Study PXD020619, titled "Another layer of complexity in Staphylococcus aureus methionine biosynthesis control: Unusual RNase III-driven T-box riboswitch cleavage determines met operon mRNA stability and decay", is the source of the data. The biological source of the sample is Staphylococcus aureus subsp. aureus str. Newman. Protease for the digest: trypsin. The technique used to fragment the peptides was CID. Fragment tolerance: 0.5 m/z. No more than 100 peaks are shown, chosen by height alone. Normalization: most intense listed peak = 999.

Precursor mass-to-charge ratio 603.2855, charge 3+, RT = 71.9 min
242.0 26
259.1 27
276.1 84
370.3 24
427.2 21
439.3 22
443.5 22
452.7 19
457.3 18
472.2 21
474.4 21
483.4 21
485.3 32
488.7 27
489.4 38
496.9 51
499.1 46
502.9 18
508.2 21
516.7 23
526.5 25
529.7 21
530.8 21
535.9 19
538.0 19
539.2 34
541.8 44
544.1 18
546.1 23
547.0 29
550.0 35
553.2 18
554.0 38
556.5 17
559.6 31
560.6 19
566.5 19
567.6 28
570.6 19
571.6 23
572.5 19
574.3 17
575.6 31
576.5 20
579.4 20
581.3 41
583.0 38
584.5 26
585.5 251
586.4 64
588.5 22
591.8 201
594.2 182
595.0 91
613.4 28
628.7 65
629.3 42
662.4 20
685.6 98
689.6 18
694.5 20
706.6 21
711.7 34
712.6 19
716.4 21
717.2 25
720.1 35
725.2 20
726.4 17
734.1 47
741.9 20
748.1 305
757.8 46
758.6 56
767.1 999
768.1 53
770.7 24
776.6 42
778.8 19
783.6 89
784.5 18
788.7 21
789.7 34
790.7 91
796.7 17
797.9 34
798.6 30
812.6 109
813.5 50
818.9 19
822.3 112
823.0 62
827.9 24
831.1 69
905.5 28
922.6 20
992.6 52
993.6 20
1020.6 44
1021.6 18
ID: FQYIHVDEYQDTNK(+8)
Match probability: 0.99
Formula: C75[13C]6H114N18[15N]2O27 | Bond coverage: 6 of 13 | Observed mass: 1806.835 Da
Fragment annotation:
| m/z | ion |
|---|---|
| 767.1 | y12++ |
| 822.3 | y13-NH3++ or y13-H2O++ |
| 685.6 | y11++ |
| 276.1 | b2+ |
| 485.3 | y4+ |
| 613.4 | y5+ |
| 905.5 | y7+ |
| 370.3 | y3+ |
| 439.3 | b3+ |